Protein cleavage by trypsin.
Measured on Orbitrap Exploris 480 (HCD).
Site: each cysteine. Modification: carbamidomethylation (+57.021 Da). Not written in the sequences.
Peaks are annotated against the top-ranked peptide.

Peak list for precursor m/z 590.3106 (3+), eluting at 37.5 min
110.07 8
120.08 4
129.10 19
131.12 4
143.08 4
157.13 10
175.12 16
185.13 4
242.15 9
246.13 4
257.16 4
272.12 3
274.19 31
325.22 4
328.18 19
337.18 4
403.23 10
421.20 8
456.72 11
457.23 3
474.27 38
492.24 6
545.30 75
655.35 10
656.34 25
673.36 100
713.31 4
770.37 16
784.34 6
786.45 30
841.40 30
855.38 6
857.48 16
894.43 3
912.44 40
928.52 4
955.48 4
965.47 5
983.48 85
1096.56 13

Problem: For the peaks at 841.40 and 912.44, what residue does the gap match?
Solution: Here the gap is 71.04, a match for alanine (A) with its residue mass of 71.04.

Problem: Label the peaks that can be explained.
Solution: {"175.12": "y1", "274.19": "y2", "403.23": "y3", "474.27": "y4", "545.30": "y5", "673.36": "y6", "337.18": "y6^2", "786.45": "y7", "857.48": "y8", "928.52": "y9", "325.22": "b3", "770.37": "b7", "841.40": "b8", "421.20": "b8^2", "912.44": "b9", "456.72": "b9^2", "983.48": "b10", "492.24": "b10^2", "1096.56": "b11", "257.16": "y2-17", "656.34": "y6-17", "894.43": "b9-18", "965.47": "b10-18", "955.48": "a10", "143.08": "AA internal", "157.13": "AI-28 internal", "185.13": "AI internal", "242.15": "IQ internal", "272.12": "AAE internal"}

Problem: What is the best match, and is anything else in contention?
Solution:
- KPVDQSDAAAIQAAEVR (0.99)

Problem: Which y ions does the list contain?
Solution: y1, y2, y3, y4, y5, y6, y7, y8 and y9.

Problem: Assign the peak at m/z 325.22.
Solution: m/z 325.22, ion b3, the first 3 residues (KPV), charge 1+.

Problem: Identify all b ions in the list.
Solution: b3, b7, b8, b9, b10 and b11.

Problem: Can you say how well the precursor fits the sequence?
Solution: -0.9 ppm, based on a calculated m/z of 590.3111.